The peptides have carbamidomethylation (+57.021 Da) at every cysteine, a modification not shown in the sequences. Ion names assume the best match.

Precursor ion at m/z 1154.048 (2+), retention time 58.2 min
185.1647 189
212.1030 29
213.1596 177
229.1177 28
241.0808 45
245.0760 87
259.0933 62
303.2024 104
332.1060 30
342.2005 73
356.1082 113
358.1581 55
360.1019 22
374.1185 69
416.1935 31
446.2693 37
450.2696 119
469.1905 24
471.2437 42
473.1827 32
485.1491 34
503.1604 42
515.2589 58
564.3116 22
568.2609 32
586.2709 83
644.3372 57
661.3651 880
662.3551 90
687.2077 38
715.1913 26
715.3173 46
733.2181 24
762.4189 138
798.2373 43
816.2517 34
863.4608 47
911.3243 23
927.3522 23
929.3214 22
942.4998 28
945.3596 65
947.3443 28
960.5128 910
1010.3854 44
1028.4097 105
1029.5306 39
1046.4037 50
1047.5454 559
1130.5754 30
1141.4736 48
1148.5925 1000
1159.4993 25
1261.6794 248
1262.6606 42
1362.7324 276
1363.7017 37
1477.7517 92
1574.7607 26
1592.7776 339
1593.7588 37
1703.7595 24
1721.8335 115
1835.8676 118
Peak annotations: 185.1647 [a(2)], 212.1030 [internal-PN], 213.1596 [b(2)], 229.1177 [internal-VE], 241.0808 [internal-EE-H2O], 245.0760 [internal-ED], 259.0933 [internal-EE], 303.2024 [y(3)], 332.1060 [internal-N(deam)DT], 342.2005 [b(3)], 356.1082 [internal-EED-H2O], 358.1581 [internal-VEE], 360.1019 [internal-DEN(deam)], 374.1185 [internal-EED], 416.1935 [internal-PNFG], 450.2696 [y(4)], 471.2437 [b(4)], 503.1604 [internal-EEDE], 515.2589 [internal-PNFGV], 564.3116 [y(5)], 568.2609 [b(5)-H2O], 586.2709 [b(5)], 644.3372 [y(6)-NH3], 661.3651 [y(6)], 715.3173 [b(6)], 762.4189 [y(7)], 863.4608 [y(8)], 927.3522 [b(8)-H2O], 942.4998 [y(9)-H2O], 945.3596 [b(8)], 960.5128 [y(9)], 1028.4097 [b(9)-H2O], 1029.5306 [y(10)-H2O], 1047.5454 [y(10)], 1130.5754 [y(11)-H2O], 1148.5925 [y(11)], 1159.4993 [b(10)], 1261.6794 [y(12)], 1362.7324 [y(13)], 1477.7517 [y(14)], 1574.7607 [y(15)-H2O], 1592.7776 [y(15)], 1721.8335 [y(16)]
Proposed peptide: LVEEDEN(deam)DTITSPTTPNFGVK
Confidence in the match: 0.99
Other possibilities: nothing close
Intensity explained: 88%
Bond coverage: 17 of 20
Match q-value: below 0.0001
From protein: cAMP-dependent protein kinase regulatory subunit (SMACR_03233, A0A8S9A2G6)
Taxon: Sordaria macrospora
Stretches of unproven order: L1-V2, G19-K21

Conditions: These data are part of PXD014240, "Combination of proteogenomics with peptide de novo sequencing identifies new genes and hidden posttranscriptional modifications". Taxonomy: Sordaria macrospora. Protease: trypsin.